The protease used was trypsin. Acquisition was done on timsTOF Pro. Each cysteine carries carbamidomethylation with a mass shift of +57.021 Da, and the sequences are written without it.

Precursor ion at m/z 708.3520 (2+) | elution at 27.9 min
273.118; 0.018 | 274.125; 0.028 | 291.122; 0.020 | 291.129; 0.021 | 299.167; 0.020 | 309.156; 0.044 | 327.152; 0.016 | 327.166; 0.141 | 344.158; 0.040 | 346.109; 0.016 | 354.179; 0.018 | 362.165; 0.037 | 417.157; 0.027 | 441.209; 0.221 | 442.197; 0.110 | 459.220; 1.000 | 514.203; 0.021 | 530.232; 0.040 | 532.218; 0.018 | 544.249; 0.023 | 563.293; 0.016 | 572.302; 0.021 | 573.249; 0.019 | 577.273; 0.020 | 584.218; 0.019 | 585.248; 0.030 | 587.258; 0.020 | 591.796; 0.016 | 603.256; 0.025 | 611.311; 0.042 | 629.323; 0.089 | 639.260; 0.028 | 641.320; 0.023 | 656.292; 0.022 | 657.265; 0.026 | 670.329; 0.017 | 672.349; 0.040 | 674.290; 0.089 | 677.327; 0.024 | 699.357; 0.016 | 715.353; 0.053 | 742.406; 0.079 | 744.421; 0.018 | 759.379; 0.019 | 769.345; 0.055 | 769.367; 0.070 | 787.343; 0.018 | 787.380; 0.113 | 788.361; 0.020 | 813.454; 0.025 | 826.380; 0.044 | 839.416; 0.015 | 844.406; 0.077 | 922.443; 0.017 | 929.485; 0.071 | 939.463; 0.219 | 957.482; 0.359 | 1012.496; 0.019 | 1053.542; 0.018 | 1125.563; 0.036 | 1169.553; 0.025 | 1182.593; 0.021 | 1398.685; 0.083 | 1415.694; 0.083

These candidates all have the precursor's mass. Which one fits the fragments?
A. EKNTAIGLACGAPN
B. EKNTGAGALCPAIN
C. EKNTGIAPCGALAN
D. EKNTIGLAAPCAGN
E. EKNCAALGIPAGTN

Answer: E, EKNCAALGIPAGTN. Matches (b and y ions) = 0 for A, 0 for B, 0 for C, 0 for D and 17 for E.

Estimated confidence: 99%
Fragment matches: y(5) = 459.22 | b(9) = 957.48 | y(5)-H2O = 441.21 | b(9)-H2O = 939.46 | internal PAGT = 327.17 | b(7) = 787.38 | y(5)-NH3 = 442.20 | y(7) = 629.32 | b(6) = 674.29 | precursor = 1415.69 | y(8) = 742.41 | b(8) = 844.41 | a(9) = 929.49 | b(7)-H2O = 769.37 | b(8)-H2O = 826.38 | y(7)-H2O = 611.31 | y(4)-H2O = 344.16 | y(4) = 362.17 | b(11) = 1125.56 | b(5)-H2O = 585.25 | internal NCAA = 417.16 | b(6)-NH3 = 657.27 | y(9) = 813.45 | b(5) = 603.26 | b(6)-H2O = 656.29 | b(4)-H2O = 514.20 | y(6) = 572.30 | y(3) = 291.13 | b(12) = 1182.59 | a(7) = 759.38 | y(3)-H2O = 273.12 | b(4) = 532.22 | b(3)-H2O = 354.18 | b(11)^2 = 563.29 | precursor-H2O^2 = 699.36 | b(12)^2 = 591.80